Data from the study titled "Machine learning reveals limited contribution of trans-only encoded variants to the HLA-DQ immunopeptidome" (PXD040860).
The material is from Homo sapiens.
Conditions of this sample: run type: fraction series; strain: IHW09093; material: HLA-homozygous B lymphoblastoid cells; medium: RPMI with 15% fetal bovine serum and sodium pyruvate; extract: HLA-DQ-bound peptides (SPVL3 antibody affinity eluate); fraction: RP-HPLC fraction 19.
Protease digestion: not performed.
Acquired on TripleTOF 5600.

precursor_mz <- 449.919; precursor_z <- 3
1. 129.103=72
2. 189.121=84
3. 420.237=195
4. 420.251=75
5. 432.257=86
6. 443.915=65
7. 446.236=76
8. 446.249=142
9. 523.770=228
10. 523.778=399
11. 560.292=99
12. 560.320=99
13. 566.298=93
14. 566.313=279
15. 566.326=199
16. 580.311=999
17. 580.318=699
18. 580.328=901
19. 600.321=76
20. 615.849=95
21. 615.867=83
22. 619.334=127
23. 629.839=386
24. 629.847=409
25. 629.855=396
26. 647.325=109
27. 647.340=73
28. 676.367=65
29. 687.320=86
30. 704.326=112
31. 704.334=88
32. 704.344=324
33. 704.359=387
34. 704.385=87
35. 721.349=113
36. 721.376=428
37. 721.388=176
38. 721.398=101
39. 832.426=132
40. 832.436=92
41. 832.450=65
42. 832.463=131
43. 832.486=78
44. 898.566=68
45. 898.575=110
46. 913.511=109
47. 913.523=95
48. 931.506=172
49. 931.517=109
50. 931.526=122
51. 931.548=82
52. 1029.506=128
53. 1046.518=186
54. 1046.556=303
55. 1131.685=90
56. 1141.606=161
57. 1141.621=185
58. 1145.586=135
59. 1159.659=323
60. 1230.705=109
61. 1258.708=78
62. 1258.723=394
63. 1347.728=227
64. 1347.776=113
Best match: RAAFNSGKVDIVA (confidence 0.99)
Formula: C59H98N18O18 | Matched intensity: 26% | Bonds covered: 9 of 12 | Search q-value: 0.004 | Protein: Glyceraldehyde-3-phosphate dehydrogenase (GAPDH, P04406) | Position in protein: 20-32 | Taxon: Homo sapiens | Order not fixed by the main ion series: R1-F4
Annotation: 580.318 b11^2 | 629.847 b12^2 | 704.344 b7 | 523.770 b10^2 | 1347.728 p | 931.506 b9 | 1141.606 b11-18 | 446.249 b4 | 1029.506 b10-17 | 619.334 a6 | 647.325 b6 | 560.292 b5 | 832.436 b8 | 687.320 b7-17 | 189.121 y2 | 443.915 p-18^3